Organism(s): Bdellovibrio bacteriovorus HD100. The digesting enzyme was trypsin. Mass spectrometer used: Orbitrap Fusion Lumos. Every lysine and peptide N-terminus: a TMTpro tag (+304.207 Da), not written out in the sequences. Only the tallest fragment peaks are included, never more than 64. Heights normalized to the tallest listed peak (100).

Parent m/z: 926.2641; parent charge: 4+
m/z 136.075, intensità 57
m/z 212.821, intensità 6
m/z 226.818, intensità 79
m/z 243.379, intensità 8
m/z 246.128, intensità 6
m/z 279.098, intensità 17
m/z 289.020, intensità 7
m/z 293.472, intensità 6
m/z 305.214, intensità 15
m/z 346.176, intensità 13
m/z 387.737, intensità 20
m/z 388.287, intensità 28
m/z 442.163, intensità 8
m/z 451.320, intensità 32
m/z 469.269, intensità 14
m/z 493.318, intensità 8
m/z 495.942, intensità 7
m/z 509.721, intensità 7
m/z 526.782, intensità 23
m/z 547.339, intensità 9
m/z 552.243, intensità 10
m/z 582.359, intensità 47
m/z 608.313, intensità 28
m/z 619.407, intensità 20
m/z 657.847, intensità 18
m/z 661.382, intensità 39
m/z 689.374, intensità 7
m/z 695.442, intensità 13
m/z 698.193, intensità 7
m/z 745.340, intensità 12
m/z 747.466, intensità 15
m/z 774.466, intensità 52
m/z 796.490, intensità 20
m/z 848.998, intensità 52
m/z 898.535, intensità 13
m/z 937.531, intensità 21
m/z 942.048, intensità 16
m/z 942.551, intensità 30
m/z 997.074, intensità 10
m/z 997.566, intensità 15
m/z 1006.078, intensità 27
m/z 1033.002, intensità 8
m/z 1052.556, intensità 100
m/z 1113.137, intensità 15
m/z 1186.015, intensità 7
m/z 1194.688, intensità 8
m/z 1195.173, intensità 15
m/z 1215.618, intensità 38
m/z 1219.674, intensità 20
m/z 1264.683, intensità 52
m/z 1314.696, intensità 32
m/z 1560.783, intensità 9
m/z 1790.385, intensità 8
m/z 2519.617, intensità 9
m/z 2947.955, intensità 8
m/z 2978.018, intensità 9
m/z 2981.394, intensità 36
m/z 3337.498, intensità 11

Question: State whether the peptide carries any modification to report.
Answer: None.

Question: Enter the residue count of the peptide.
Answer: Length: 23 residues.

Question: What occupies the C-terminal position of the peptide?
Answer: K = lysine.

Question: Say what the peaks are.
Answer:
m/z 451.320: y1
m/z 582.359: y2
m/z 695.442: y3
m/z 796.490: y4
m/z 1264.683: y8
m/z 848.998: y9++
m/z 898.535: y10++
m/z 942.048: y11++
m/z 1006.078: y12++
m/z 1113.137: y14++
m/z 547.339: b2
m/z 661.382: b3
m/z 774.466: b4
m/z 937.531: b5
m/z 1052.556: b6
m/z 1215.618: b7
m/z 1314.696: b8
m/z 1219.674: b15++
m/z 997.074: y12-H2O++
m/z 997.566: y12-NH3++
m/z 1560.783: b10-H2O
m/z 279.098: internal YD
m/z 442.163: internal YDY
m/z 619.407: internal SVK
m/z 747.466: internal QSVK
m/z 136.075: imm(Y)
m/z 305.214: tag ion
m/z 942.551: y11++ isotope

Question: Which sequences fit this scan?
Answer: IENLYDYVYTLQSVKPNQETIMK
Posterior probability: 99%
Alternative assignments: none

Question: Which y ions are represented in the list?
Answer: y1, y2, y3, y4, y8, y9, y10, y11, y12 and y14.

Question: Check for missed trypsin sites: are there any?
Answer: None were missed.